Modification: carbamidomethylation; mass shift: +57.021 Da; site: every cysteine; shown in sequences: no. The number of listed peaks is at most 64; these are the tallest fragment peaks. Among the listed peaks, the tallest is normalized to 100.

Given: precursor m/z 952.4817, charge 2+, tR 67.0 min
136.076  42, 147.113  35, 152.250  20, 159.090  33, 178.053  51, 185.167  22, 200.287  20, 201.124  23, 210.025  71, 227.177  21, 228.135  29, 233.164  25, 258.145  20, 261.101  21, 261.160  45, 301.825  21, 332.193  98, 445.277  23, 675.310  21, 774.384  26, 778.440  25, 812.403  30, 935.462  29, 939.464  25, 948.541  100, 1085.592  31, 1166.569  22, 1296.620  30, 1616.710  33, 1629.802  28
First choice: LFEDNAEHGLGLYLGQK - tentative; else LFEDNAEHGLGLYIGQK - tentative
Identified fragments for the leading candidate: 136.08 (Imm-Y) | 147.11 (y(1)) | 228.14 (GLG internal) | 233.16 (a(2)) | 258.15 (y(2)-NH3) | 261.16 (b(2)) | 332.19 (y(3)) | 445.28 (y(4)) | 778.44 (y(7)) | 948.54 (y(9)) | 1296.62 (b(12)) | 1629.80 (b(15))

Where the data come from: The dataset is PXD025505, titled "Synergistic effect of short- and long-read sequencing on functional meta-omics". The study compares short-read, long-read and hybrid metagenomic assemblies for gene and protein prediction. For one human fecal sample from a healthy volunteer, metatranscriptomic and metaproteomic data were used to check the metagenome-based protein predictions. The single metaproteomic run is searched against the predicted protein databases. For digestion, trypsin was used. Mass spectrometer used: Q Exactive HF.